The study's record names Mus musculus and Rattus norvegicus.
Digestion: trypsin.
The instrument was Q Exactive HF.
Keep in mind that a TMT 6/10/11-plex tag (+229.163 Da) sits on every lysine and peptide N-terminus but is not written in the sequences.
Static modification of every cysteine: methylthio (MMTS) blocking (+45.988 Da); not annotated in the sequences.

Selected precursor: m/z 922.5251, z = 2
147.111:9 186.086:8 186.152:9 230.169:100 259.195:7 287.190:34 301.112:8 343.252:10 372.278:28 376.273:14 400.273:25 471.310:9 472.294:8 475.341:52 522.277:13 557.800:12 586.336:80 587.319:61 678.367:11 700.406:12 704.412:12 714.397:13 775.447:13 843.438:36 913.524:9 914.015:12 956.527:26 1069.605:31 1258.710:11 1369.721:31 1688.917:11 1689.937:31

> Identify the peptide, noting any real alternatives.
GIADQELIAGGDVK
Confidence: 99%
Next best: none close

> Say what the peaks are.
376.273 y1 | 475.341 y2 | 704.412 y5 | 775.447 y6 | 1258.710 y10 | 287.190 b1 | 400.273 b2 | 471.310 b3 | 586.336 b4 | 714.397 b5 | 843.438 b6 | 956.527 b7 | 1069.605 b8 | 1369.721 b12 | 678.367 y11-H2O^2 | 259.195 a1 | 372.278 a2 | 913.524 parent-H2O^2 | 914.015 parent-NH3^2 | 186.086 AGG internal | 301.112 AGGD internal | 230.169 cleaved tag

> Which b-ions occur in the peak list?
b1, b2, b3, b4, b5, b6, b7, b8 and b12.

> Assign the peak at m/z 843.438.
m/z 843.438 is assigned as b6, that is, the first 6 residues (GIADQE), charge 1+.

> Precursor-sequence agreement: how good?
m/z calculated: 922.5301. Resulting error: -5.4 ppm.

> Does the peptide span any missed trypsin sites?
There are none.